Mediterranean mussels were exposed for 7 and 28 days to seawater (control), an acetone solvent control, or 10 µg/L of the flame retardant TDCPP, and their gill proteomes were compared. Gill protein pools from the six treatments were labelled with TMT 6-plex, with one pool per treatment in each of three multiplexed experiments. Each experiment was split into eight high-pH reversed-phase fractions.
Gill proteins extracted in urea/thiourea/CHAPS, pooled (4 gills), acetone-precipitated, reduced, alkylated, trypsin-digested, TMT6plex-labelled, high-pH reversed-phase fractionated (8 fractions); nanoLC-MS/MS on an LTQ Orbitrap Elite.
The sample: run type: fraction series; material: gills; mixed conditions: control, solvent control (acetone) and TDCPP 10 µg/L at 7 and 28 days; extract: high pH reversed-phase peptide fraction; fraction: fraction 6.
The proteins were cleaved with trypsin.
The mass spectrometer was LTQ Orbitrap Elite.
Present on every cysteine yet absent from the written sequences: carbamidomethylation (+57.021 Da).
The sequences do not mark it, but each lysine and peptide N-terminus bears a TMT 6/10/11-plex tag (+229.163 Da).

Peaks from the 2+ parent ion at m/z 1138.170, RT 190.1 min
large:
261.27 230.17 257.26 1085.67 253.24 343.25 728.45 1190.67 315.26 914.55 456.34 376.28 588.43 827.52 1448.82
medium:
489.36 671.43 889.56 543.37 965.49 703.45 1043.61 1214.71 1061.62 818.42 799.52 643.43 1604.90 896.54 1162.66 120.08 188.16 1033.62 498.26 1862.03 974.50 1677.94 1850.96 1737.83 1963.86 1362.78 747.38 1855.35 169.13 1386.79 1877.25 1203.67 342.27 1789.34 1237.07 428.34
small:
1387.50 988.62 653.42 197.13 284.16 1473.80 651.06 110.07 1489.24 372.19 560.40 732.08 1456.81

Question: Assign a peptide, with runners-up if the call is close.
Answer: IISQGVSFEPVSVDVLK
How sure: firm, 99%

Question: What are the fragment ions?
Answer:
376.28  y1
489.36  y2
588.43  y3
703.45  y4
889.56  y6
988.62  y7
1085.67  y8
1214.71  y9
1448.82  y11
1604.90  y13
343.25  b1
456.34  b2
543.37  b3
671.43  b4
728.45  b5
827.52  b6
914.55  b7
1061.62  b8
1190.67  b9
1386.79  b11
1473.80  b12
653.42  b4-H2O
896.54  b7-H2O
1043.61  b8-H2O
315.26  a1
428.34  a2
643.43  a4
799.52  a6
1033.62  a8
1162.66  a9
169.13  internal-PV-CO
197.13  internal-PV
284.16  internal-PVS
372.19  internal-SQGV
498.26  internal-PVSVD
120.08  immonium F
230.17  intact tag